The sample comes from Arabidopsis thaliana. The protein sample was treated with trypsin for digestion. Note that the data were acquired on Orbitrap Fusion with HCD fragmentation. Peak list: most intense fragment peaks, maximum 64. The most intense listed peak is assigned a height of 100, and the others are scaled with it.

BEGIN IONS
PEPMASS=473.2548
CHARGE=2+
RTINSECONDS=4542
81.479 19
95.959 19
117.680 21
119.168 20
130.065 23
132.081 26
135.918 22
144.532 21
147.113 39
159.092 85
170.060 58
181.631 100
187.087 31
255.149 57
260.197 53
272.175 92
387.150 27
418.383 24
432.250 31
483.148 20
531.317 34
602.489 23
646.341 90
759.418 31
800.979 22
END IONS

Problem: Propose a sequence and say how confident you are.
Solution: WIDVGDLK
Match probability: 99%

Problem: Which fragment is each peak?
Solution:
y_1: 147.113
imm(W): 159.092
y_2: 260.197
a_2: 272.175
int. DVGD: 387.150
y_4: 432.250
y_5: 531.317
y_6: 646.341
y_7: 759.418

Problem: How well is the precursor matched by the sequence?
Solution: The theoretical value, m/z 473.2556, yields a relative error of -1.8 ppm.

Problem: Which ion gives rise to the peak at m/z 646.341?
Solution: At m/z 646.341 the ion is y_6, which denotes the last 6 residues (DVGDLK), charge 1+.

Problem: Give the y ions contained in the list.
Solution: y1, y2, y4, y5, y6 and y7.

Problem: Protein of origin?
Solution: P-loop containing nucleoside triphosphate hydrolases superfamily protein (At3g19740, F4JCC9), residues 427 to 434; number of other genes with the same peptide: 4.